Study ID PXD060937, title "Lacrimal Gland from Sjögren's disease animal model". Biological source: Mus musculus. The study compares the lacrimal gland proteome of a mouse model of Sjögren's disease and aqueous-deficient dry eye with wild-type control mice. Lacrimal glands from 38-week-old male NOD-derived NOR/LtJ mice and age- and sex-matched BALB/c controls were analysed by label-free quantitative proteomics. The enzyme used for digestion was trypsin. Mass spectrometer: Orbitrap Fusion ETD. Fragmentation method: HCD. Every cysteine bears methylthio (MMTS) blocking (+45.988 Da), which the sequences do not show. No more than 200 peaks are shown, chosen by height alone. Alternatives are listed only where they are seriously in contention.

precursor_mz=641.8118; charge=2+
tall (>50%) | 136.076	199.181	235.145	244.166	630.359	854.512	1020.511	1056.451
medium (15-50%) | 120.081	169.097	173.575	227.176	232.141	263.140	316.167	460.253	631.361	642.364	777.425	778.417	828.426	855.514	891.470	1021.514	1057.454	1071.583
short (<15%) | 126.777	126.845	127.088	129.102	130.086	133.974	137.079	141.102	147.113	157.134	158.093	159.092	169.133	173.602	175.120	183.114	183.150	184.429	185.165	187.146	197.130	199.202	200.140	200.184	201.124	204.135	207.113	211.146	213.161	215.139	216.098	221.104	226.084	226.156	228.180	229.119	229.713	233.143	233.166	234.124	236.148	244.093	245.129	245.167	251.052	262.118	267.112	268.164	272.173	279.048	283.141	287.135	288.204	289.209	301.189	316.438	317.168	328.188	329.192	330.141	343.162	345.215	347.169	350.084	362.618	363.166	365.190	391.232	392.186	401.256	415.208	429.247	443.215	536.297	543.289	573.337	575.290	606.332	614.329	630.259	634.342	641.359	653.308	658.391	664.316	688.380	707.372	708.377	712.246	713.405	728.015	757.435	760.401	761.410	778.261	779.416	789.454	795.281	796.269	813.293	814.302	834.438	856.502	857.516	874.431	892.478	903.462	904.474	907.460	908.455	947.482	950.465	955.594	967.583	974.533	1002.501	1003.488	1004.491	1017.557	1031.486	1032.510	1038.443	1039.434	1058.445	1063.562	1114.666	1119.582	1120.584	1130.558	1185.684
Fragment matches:
y(9)	1056.45
a(2)	199.18
y(2)	244.17
y(9) M+1	1057.45
y(7)	778.42
b(2)	227.18
imm(F)	120.08
y(3)	345.22
y(6)	707.37
y(7) M+1	779.42
y(8)	907.46
y(1)	147.11
y(9)-18	1038.44
y(1)-18	129.10
y(2)-18	226.16
internal CEA	350.08
y(6) M+1	708.38
y(5)	606.33
a(2) M+1	200.18
y(9)-17	1039.43
y(3)-17	328.19
y(7)-18	760.40
y(1)-17	130.09
y(7)-18 M+1	761.41
b(2) M+1	228.18
internal TNF	363.17
internal ATN	287.14
y(3)-17 M+1	329.19
y(2) M+1	245.17
Best match: LICEATNFTPK
Probability: 99%
PTMs: only the fixed ones
Elemental formula: C56H91N13O17S2
Calculated monoisotopic mass: 1281.6097 Da
Protein: Immunoglobulin heavy constant mu (Ighm, P01872)
Protein positions: 133-143
Precursor neutral mass: 1281.609 Da